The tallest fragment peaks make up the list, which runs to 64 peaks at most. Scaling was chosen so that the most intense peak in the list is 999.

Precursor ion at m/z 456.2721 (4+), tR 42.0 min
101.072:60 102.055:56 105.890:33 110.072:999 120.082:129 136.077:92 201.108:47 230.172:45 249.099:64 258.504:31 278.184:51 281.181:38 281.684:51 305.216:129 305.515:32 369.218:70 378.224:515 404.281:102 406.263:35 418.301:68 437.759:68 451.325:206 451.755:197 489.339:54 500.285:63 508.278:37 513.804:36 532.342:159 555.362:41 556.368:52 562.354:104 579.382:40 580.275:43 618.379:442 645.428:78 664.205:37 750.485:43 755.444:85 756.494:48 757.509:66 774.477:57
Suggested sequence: (+304.21)-ALEHFPMLQK(+304.21)
Confidence in the match: confident, 98%
Modified residues: a TMTpro tag on the N-terminus and a TMTpro tag on K10
Chemical formula: C72[13C]14H138N16[15N]4O20S
Precursor error: +6.8 ppm
Protein: Glycerol-3-phosphate dehydrogenase, mitochondrial (Gpd2, Q64521)
Residues: 200-209
Residues the ladder does not order: A1-L2, M7-L8
Annotated peaks:
m/z 101.072: immonium Q
m/z 102.055: immonium E
m/z 110.072: immonium H
m/z 120.082: immonium F
m/z 281.684: y2-NH3 2+
m/z 305.216: intact tag
m/z 369.218: b4-H2O 2+
m/z 378.224: b4 2+
m/z 451.325: y1
m/z 451.755: b5 2+
m/z 489.339: b2
m/z 500.285: b6 2+
m/z 562.354: y2-NH3
m/z 579.382: y2
m/z 618.379: b3
m/z 755.444: b4

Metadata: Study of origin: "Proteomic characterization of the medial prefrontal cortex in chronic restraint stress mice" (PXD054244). Source organism: Mus musculus. Sample details: material: medial prefrontal cortex. Proteins were cut into peptides with trypsin. The instrument in this experiment was Orbitrap Fusion Lumos.